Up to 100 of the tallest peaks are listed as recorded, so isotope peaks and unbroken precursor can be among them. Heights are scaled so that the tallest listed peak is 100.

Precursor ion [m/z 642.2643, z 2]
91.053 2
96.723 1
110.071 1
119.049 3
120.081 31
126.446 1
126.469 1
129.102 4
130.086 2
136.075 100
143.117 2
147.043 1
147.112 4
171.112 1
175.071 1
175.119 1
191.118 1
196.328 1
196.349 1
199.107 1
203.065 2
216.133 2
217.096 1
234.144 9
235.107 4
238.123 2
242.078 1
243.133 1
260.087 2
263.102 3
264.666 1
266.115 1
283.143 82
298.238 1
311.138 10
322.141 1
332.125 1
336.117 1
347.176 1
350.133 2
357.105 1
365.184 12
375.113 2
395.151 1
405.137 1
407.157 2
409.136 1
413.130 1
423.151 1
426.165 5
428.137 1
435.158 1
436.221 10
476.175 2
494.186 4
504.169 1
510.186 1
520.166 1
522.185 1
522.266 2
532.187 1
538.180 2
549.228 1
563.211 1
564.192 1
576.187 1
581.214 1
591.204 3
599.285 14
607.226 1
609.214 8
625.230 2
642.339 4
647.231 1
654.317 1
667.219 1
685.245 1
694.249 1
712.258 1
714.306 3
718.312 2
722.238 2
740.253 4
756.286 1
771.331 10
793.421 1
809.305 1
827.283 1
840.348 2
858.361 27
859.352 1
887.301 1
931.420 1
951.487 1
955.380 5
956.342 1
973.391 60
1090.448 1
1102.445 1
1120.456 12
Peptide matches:
1. YFDSGDYAMSK, probability 0.99
Modifications: none
Mass error: -2.8 ppm
Explained intensity: 85%
Bond coverage: 10 of 10
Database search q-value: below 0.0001
From protein: mRNA stability protein (SMACR_06285, A0A8S8ZWM3)
Protein positions: 44-54
Measured neutral mass: 1282.514 Da
Stretches of unproven order: none
Assignments: Imm-Y (136.075); a2 (283.143); y9 (973.391); Imm-F (120.081); y8 (858.361); y5 (599.285); y3 (365.184); y10 (1120.456); y7 (771.331); y4 (436.221); b2 (311.138); y2 (234.144); y9-H2O (955.380); b3 (426.165); y1 (147.112); y1-H2O (129.102); internal YA (235.107); y6 (714.306); internal FD (263.102); internal DSGD (375.113); internal FDS (350.133); internal DS (203.065); internal DSG (260.087); internal FDSG (407.157); y2-H2O (216.133); y1-NH3 (130.086); y8-H2O (840.348); y10-H2O (1102.445); internal SGDY (423.151); internal GDY (336.117); b6 (685.245); y3-H2O (347.176); internal DS-CO (175.071); internal DSG-H2O (242.078); internal FDS-H2O (332.125)

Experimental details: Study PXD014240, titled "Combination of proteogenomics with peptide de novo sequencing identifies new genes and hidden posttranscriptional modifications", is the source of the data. The sample was taken from Sordaria macrospora. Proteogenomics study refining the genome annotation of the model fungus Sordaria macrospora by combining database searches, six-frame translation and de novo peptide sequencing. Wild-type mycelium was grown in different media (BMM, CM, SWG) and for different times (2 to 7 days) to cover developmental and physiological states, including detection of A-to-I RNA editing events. The sample was digested using trypsin.